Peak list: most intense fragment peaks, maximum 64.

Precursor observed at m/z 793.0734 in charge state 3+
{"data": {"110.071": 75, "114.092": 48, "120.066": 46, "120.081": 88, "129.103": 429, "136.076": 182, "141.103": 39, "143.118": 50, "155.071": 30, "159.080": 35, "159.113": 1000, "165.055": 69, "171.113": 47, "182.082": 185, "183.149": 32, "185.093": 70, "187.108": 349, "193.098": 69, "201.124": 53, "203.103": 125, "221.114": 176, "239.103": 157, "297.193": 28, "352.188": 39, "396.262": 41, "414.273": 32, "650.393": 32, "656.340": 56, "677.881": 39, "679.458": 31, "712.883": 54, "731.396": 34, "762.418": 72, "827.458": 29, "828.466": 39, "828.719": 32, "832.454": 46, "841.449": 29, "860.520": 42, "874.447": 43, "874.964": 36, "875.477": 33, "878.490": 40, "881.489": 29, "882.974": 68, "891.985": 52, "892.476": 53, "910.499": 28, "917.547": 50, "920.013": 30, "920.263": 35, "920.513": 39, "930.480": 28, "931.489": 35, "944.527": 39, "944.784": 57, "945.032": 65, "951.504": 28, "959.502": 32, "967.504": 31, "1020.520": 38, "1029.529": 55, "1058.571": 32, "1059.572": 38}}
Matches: {"KLATPTYGDLNHLVSATMSGVTT": "good"}
Modified residues: none
Formula: C103H169N27O35S
Monoisotopic mass: 2376.1995 Da
Bond coverage: 9 of 22
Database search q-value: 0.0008
Source protein: Tubulin beta-3 chain (TUBB3, Q13509)
Location: 216-238
Species: Homo sapiens
Order not shown by the fragments: K1-T4, P5-G8, D9-H12, S15-A16, T17-G20
Fragment matches:
120.066 y1
221.114 y2
414.273 b4
832.454 b8
656.340 b12++
712.883 b13++
762.418 b14++
841.449 b16++
1029.529 b20++
203.103 y2-H2O
396.262 b4-H2O
882.974 b17-H2O++
1020.520 b20-H2O++
110.071 imm. H
136.076 imm. Y

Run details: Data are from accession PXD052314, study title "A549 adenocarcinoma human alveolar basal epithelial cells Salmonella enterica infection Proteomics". Species listed for the study: Escherichia coli and Homo sapiens. Conditions of this sample: strain: A549; material: cells. The samples were not digested with a protease. How were the spectra acquired? On Orbitrap Exploris 480, using HCD.